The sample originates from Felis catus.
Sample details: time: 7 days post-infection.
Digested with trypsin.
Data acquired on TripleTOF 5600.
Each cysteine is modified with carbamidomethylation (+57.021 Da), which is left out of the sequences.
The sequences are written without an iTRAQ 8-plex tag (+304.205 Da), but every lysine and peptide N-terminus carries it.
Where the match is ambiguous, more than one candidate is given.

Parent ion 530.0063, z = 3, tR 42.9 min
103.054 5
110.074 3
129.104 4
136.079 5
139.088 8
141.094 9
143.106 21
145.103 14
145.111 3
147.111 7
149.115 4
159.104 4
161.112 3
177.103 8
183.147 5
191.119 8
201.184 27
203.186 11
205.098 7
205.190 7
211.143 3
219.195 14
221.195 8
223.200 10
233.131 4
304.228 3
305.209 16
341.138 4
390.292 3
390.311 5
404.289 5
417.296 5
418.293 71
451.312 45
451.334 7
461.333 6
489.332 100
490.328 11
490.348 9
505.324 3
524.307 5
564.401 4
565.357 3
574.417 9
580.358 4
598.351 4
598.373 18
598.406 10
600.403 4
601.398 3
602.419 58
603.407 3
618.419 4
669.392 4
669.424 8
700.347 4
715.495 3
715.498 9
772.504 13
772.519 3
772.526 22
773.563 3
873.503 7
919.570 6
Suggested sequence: IAILGFAFK
Estimated confidence: secure
Lower-ranked matches: nothing close
Elemental formula: C64[13C]14H126N16[15N]2O16 | Error: -2.4 ppm | Matched intensity: 51% | Backbone bonds with an ion: 7 of 8 | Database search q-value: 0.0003 | Measured neutral mass: 1586.997 Da
Fragment matches:
b2	489.332
b1	418.293
b3	602.419
y1	451.312
b5	772.526
whole tag	305.209
b4	715.498
a3	574.417
y3	669.424
int GF-CO	177.103
y5	873.503
int GF	205.098
a2	461.333